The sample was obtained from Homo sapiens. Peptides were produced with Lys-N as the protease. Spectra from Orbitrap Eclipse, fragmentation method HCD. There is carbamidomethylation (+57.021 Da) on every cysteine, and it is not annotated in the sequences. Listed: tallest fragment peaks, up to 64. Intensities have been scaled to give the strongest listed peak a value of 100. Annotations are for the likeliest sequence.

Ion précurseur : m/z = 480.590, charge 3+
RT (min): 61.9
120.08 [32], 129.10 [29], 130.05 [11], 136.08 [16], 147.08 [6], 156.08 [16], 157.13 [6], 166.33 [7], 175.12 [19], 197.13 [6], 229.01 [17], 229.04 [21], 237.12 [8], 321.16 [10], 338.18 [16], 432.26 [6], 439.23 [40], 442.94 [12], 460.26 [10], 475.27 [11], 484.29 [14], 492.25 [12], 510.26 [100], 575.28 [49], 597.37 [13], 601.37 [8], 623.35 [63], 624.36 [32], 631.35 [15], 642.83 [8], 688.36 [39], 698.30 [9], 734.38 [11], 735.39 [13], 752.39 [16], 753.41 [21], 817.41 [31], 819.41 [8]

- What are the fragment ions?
  175.12 -> y1, 338.18 -> y2, 439.23 -> y3, 510.26 -> y4, 623.35 -> y5, 752.39 -> y6, 460.26 -> b4, 575.28 -> b5, 688.36 -> b6, 817.41 -> b7, 321.16 -> y2-NH3, 492.25 -> y4-H2O, 734.38 -> y6-H2O, 753.41 -> b7-CH4SO, 432.26 -> a4, 136.08 -> Y immonium

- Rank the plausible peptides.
  1. KM[Oxidation]ALDIEIATYR | high

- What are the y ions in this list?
  y1, y2, y3, y4, y5 and y6.